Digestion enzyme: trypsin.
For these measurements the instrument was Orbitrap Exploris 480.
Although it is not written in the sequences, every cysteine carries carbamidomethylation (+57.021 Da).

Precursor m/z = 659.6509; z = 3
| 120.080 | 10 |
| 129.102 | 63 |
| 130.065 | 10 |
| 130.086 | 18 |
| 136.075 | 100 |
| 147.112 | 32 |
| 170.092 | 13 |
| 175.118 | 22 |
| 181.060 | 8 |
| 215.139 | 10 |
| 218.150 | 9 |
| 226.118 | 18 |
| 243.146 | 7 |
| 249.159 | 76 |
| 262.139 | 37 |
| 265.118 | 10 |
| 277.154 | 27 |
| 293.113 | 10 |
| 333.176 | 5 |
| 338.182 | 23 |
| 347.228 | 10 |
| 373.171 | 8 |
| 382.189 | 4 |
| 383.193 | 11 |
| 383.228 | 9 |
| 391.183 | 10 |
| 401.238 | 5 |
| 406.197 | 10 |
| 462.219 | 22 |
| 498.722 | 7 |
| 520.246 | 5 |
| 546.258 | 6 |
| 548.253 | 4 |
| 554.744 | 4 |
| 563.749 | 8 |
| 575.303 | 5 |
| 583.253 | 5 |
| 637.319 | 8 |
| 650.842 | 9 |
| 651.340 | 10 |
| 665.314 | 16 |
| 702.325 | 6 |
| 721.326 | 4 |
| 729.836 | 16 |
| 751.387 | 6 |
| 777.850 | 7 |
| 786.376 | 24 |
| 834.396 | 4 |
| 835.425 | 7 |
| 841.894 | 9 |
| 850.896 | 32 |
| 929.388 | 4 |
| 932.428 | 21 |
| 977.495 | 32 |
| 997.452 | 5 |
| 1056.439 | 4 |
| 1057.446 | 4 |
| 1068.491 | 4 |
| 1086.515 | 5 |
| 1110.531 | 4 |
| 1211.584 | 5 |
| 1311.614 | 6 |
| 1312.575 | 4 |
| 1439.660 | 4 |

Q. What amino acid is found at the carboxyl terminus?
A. Lysine (K)

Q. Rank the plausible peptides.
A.
1) LYELESHRDQMIAEDK	0.99

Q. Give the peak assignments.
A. 129.102 is y1-H2O | 130.086 is y1-NH3 | 136.075 is Imm-Y | 147.112 is y1 | 249.159 is a2 | 262.139 is y2 | 265.118 is internal YE-CO | 277.154 is b2 | 293.113 is internal YE | 373.171 is y3-H2O | 391.183 is y3 | 406.197 is b3 | 462.219 is y4 | 575.303 is y5 | 665.314 is y11^2 | 721.326 is y12-NH3^2 | 729.836 is y12^2 | 786.376 is y13^2 | 834.396 is y7 | 841.894 is y14-H2O^2 | 850.896 is y14^2 | 932.428 is y15^2 | 1311.614 is y11-H2O

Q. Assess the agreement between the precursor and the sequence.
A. Theory gives m/z 659.6509; the error is then 0.0 ppm.

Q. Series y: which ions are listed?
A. y1, y2, y3, y4, y5, y7, y11, y12, y13, y14 and y15.